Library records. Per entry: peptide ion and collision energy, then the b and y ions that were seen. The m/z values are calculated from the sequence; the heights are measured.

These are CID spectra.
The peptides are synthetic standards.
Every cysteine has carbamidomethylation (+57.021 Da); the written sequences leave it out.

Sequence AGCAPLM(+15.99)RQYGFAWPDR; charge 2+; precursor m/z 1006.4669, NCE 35
290.1459 2 y2
360.1336 2 b4
387.1987 12 y3
501.2364 5 b9^2
570.2704 2 b6
573.2780 25 y4
582.7681 5 b10^2
611.2788 6 b11^2
644.3151 18 y5
648.3176 5 y10^2
717.3058 8 b7
720.3315 11 b13^2
721.8353 8 y11^2
778.3774 15 y12^2
791.3835 23 y6
813.3712 5 b14^2
826.9037 25 y13^2
848.4050 34 y7
861.8976 14 b15^2
862.4223 20 y14^2
873.4070 26 b8
919.4111 22 b16^2
942.4376 100 y15^2
970.9484 60 y16^2
1011.4683 14 y8
1139.5269 31 y9
1164.5288 8 b10
1221.5503 8 b11
1295.6279 8 y10
1368.6188 14 b12
1439.6559 20 b13
1442.6633 3 y11
1625.7351 35 b14
1837.8148 97 b16
1883.8679 3 y15

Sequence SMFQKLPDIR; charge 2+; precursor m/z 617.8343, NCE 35
175.1190 1 y1
219.0798 2 b2
288.2030 100 y2
366.1482 3 b3
403.2299 3 y3
494.2068 4 b4
500.2827 23 y4
508.7980 14 y8^2
574.3182 4 y9^2
613.3668 2 y5
622.3018 3 b5
735.3858 30 b6
741.4617 12 y6
832.4386 1 b7
869.5203 4 y7
947.4655 92 b8
1016.5887 1 y8
1060.5496 2 b9

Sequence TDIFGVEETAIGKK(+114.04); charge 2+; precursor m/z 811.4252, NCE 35
261.1557 25 y1
330.1660 11 b3
389.2507 14 y2
430.7455 2 y7^2
446.2722 100 y3
477.2344 6 b4
534.2559 7 b5
559.3562 45 y4
573.3117 3 y10^2
630.3933 30 y5
633.3243 21 b6
646.8459 37 y11^2
681.3510 16 b13^2
703.3879 41 y12^2
731.4410 43 y6
760.9014 3 y13^2
762.3668 15 b7
860.4836 32 y7
891.4094 16 b8
989.5262 87 y8
992.4571 13 b9
1063.4943 23 b10
1088.5946 18 y9
1145.6161 59 y10
1176.5782 45 b11
1233.5997 8 b12
1292.6844 20 y11
1361.6947 10 b13

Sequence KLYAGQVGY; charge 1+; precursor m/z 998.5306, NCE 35
338.1711 1 y3
405.2496 4 b3
476.2867 9 b4
523.2511 1 y5
533.3082 10 b5
594.2882 4 y6
661.3668 23 b6
757.3515 10 y7
760.4352 100 b7
817.4567 26 b8
870.4356 5 y8

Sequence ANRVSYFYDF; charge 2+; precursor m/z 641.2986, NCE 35
281.1132 22 y2
342.1884 6 b3
419.7140 2 b7^2
441.2568 9 b4
444.1765 18 y3
501.2456 6 b8^2
528.2889 15 b5
558.7591 100 b9^2
591.2449 21 y4
605.7800 2 y9^2
691.3522 34 b6
754.3083 9 y5
838.4206 53 b7
841.3403 6 y6
940.4087 4 y7
1001.4839 53 b8
1116.5109 15 b9

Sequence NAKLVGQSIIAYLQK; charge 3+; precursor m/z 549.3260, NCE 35
186.0873 3 b2
275.1714 4 y2
276.1630 1 y4^2
314.1823 7 b3
356.2110 7 b7^2
368.2236 17 y6^2
388.2554 7 y3
399.7271 7 b8^2
424.7657 13 y7^2
427.2664 6 b4
456.2691 42 b9^2
468.2816 9 y8^2
512.8111 44 b10^2
526.3348 10 b5
532.3110 7 y9^2
560.8217 2 y10^2
583.3562 3 b6
610.3559 2 y11^2
622.3559 55 y5
629.8613 7 b12^2
666.8979 3 y12^2
686.4034 9 b13^2
711.4148 13 b7
735.4399 100 y6
750.4327 11 b14^2
766.4639 1 y14^2
798.4468 14 b8
848.5240 5 y7
911.5309 14 b9
935.5560 4 y8

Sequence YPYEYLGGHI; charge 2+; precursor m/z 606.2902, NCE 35
261.1234 14 b2
269.1608 6 y2
326.1823 3 y3
383.2037 20 y4
424.1867 9 b3
476.2322 11 y8^2
496.2878 17 y5
524.7585 100 y9^2
540.7429 69 b9^2
553.2293 16 b4
659.3511 39 y6
716.2926 5 b5
788.3937 26 y7
829.3767 8 b6
886.3981 2 b7
943.4196 7 b8
951.4570 45 y8
1048.5098 8 y9
1080.4785 4 b9

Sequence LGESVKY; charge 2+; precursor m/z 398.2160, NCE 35
171.1128 51 b2
182.0812 68 y1
300.1554 26 b3
307.6790 3 b6^2
310.1761 28 y2
313.1632 3 y5^2
341.6740 2 y6^2
387.1874 10 b4
409.2445 13 y3
486.2558 28 b5
496.2766 68 y4
614.3508 46 b6
625.3192 87 y5
682.3406 100 y6

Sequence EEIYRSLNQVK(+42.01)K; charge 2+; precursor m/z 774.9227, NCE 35
259.0925 3 b2
317.2183 60 y2
372.1765 7 b3
386.2398 3 y6^2
389.6901 2 b6^2
416.2867 18 y3
446.2322 3 b7^2
507.8064 4 y8^2
535.2399 4 b4
544.3453 10 y4
567.2829 18 b9^2
589.3380 12 y9^2
616.8171 5 b10^2
645.8801 41 y10^2
658.3882 30 y5
691.3409 24 b5
701.8699 10 b11^2
710.4014 64 y11^2
858.5043 22 y7
891.4570 16 b7
1005.5000 23 b8
1014.6055 2 y8
1133.5586 27 b9
1177.6688 12 y9
1232.6270 100 b10
1290.7528 3 y10
1402.7325 75 b11